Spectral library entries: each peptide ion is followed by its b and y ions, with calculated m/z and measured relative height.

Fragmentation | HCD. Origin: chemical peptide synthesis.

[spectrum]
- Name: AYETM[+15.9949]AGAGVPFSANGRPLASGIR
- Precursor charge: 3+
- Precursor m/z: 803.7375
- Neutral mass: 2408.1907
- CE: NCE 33
         m/z          int   annotation
     175.119           24           y1
     235.108           42           b2
     288.203            1           y2
     345.224            2           y3
     364.150           11           b3
     432.257            3           y4
     463.780          100        y9 2+
     465.198            9           b4
     503.294            2           y5
     612.233            5           b5
     683.271            3           b6
     713.430           23           y7
     811.329            2           b8
     926.553           27           y9

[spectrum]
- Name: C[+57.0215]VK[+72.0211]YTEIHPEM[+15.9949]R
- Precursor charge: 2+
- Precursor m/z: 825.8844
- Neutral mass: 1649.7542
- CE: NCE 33
         m/z          int   annotation
     175.119           91           y1
     322.154           18           y2
     548.250          100           y4
     685.309           47           y5
     798.393           21           y6
     927.435           24           y7
    1028.483           54           y8
    1191.546           50           y9
    1391.662           19          y10

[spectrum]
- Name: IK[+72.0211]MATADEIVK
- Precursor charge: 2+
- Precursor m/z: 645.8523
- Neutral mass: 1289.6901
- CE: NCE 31
         m/z          int   annotation
     147.113           24           y1
     246.181            9           y2
     302.171            4        y5 2+
     309.170            1        b5 2+
     314.207           99           b2
     359.265            8           y3
     445.248           24           b3
     488.308           11           y4
     489.252            3        y9 2+
     523.265           22        b9 2+
     674.372           16           y6
     775.420           16           y7
     846.457           41           y8
     977.497          100           y9
    1045.523           24           b9
    1177.613           26          y10

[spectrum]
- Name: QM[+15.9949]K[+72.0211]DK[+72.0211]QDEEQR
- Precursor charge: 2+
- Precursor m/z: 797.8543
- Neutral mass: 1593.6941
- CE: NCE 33
         m/z          int   annotation
     175.119           46           y1
     276.101           32           b2
     303.178           60           y2
     432.220           35           y3
     476.217            5           b3
     561.263           59           y4
     591.244           12           b4
     660.307            6        y9 2+
     676.290           86           y5
     733.825           11       y10 2+
     804.348           77           y6
    1004.464           87           y7
    1119.491          100           y8
    1319.607           84           y9

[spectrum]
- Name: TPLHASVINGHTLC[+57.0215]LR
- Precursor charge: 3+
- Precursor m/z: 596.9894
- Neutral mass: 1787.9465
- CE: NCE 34
         m/z          int   annotation
     175.119           36           y1
     199.108           26           b2
     288.203            7           y2
     304.164            2        b6 2+
     312.192           10           b3
     400.216           13        y6 2+
     428.727            8        y7 2+
     448.234           16           y3
     449.251           12           b4
     485.748           12        y8 2+
     520.288           11           b5
     542.290           14        y9 2+
     561.318           41           y4
     564.301            4       b11 2+
     591.824            6       y10 2+
     607.320            8           b6
     614.825            3       b12 2+
     635.340           15       y11 2+
     662.365          100           y5
     670.859           31       y12 2+
     671.367           27       b13 2+
     706.388           13           b7
     739.388           30       y13 2+
     795.930            7       y14 2+
     799.424           20           y6
     819.472            5           b8
     856.446           31           y7
     933.515            3           b9
     970.489           50           y8
     990.537           15          b10
    1083.573           25           y9
    1182.641            6          y10
    1269.673           20          y11
    1340.710           12          y12
    1341.727            9          b13

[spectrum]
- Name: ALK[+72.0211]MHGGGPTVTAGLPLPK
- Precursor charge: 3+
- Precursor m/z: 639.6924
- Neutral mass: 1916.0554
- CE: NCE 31
         m/z          int   annotation
     147.113           23           y1
     185.128           28           b2
     244.166          100           y2
     284.197            3        y5 2+
     348.226            3        y7 2+
     357.250           11           y3
     412.708           14        b8 2+
     454.302           46           y4
     461.234           31        b9 2+
     511.758           18       b10 2+
     547.334            1       y11 2+
     561.292           51       b11 2+
     567.386           12           y5
     604.356            4       y13 2+
     611.816            5       b12 2+
     624.408           77           y6
     653.344           19           b5
     675.845            4       b14 2+
     695.445           68           y7
     701.396           12       y15 2+
     710.365            4           b6
     796.493           61           y8
     824.408           23           b8
     866.974           13       y17 2+
     895.561           13           y9
     921.461           42           b9
     996.609            1          y10
    1022.509           23          b10
    1121.577            1          b11

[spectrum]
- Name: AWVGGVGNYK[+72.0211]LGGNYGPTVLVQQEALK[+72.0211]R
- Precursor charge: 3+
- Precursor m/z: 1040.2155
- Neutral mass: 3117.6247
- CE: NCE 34
         m/z          int   annotation
     175.119           44           y1
     258.124           46           b2
     357.192            8           b3
     375.235           25           y2
     414.214            7           b4
     471.235            9           b5
     488.319           15           y3
     559.356           31           y4
     570.303            7           b6
     688.399           24           y5
     816.457           45           y6
     904.431            9           b9
     944.516          100           y7
    1043.584           88           y8
    1104.547           12          b10
    1156.668           99           y9
    1217.631           10          b11
    1255.737           18          y10
    1356.785            9          y11
    1445.717            5          b14
    1453.837           28          y12
    1510.859           33          y13

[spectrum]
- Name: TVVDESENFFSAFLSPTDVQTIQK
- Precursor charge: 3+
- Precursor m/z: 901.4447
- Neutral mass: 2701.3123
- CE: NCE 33
         m/z          int   annotation
     147.113           34           y1
     201.123           78           b2
     275.171           13           y2
     300.192           10           b3
     309.184            3        y5 2+
     388.255            8           y3
     489.303           17           y4
     515.282           25        y9 2+
     544.261            6           b5
     617.362           23           y5
     631.293            4           b6
     716.430           19           y6
     760.336            5           b7
     831.457           23           y7
     874.379           18           b8
     932.505           18           y8
    1021.447           30           b9
    1029.557          100           y9
    1116.589           80          y10
    1144.558            5       y20 2+
    1168.516            7          b10
    1229.674           22          y11
    1376.742           11          y12
    1447.779            5          y13
    1534.811            5          y14

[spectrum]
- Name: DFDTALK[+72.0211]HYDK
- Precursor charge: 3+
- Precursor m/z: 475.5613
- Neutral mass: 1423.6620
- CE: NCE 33
         m/z          int   annotation
     147.113           47           y1
     262.140           35           y2
     263.103           38           b2
     281.635            4        y4 2+
     378.130            6           b3
     381.693           13        y5 2+
     425.203           52           y3
     438.235           36        y6 2+
     473.753           45        y7 2+
     479.177            2           b4
     524.277           33        y8 2+
     562.262           98           y4
     581.791           30        y9 2+
     762.378          100           y5
     875.462           84           y6
     946.499           56           y7
    1047.547            3           y8

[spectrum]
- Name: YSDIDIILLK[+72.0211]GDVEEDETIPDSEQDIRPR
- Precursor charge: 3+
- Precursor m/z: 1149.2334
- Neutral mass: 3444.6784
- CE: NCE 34
         m/z          int   annotation
     175.119           63           y1
     251.103           24           b2
     272.172           48           y2
     366.130           51           b3
     500.762           20        y8 2+
     541.357          100           y4
     594.241           34           b5
     606.802           49       y10 2+
     656.384           15           y5
     707.325           21           b6
     713.868           12       y12 2+
     778.389           33       y13 2+
     820.409           12           b7
    1000.517           64           y8
    1014.479           23       y17 2+
    1100.504           28       y19 2+
    1200.562           19       y20 2+
    1212.597           40          y10
    1257.104           16       y21 2+
    1313.646           24       y22 2+

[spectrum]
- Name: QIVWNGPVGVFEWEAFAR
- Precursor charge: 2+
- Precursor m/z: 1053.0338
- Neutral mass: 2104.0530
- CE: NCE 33
         m/z          int   annotation
     175.119           20           y1
     242.150           75           b2
     246.156           12           y2
     341.218           47           b3
     393.224           12           y3
     464.262           37           y4
     527.298            6           b4
     593.304           14           y5
     641.341            5           b5
     698.362            3           b6
     704.356            3       y12 2+
     732.867            1       y13 2+
     779.383           38           y6
     908.426           24           y7
    1055.495           70           y8
    1154.563           24           y9
    1211.584           84          y10
    1310.653           11          y11
    1407.706           66          y12
    1464.727          100          y13
    1578.770           64          y14
    1764.849           43          y15
    1863.918           14          y16